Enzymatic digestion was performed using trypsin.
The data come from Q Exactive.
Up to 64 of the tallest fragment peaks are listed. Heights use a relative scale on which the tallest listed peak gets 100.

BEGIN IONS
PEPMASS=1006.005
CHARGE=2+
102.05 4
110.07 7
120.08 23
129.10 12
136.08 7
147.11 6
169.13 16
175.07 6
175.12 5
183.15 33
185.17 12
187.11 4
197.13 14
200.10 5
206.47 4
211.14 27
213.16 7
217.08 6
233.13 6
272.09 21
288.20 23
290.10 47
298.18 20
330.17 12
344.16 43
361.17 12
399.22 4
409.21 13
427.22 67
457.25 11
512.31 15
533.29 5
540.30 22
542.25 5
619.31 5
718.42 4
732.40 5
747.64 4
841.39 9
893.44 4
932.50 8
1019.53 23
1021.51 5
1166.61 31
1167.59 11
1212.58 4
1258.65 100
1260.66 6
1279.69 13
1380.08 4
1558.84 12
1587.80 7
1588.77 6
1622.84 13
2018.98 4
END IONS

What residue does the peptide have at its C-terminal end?
The residue is arginine (R).

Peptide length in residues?
The peptide is 18 residues long.

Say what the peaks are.
| m/z | ion |
|---|---|
| 175.12 | y1 +R |
| 288.20 | y2 +L |
| 619.31 | y5 +TDD |
| 732.40 | y6 +I |
| 932.50 | y8 +SL |
| 1019.53 | y9 +S |
| 1166.61 | y10 +F |
| 1279.69 | y11 +I |
| 1622.84 | y14 +PVM[+15.9949] |
| 175.07 | b2 +SS |
| 290.10 | b3 +D |
| 1558.84 | y14-CH4SO |
| 272.09 | b3-H2O |
| 330.17 | ITD internal |
| 344.16 | PVM[+15.9949] internal |
| 457.25 | PVM[+15.9949]I internal |
| 120.08 | imm. F |

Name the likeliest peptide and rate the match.
1. SSDVPVM[+15.9949]IFSSLITDDLR (prob. 99%)

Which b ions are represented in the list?
b2 and b3.

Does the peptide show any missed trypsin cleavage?
No, none.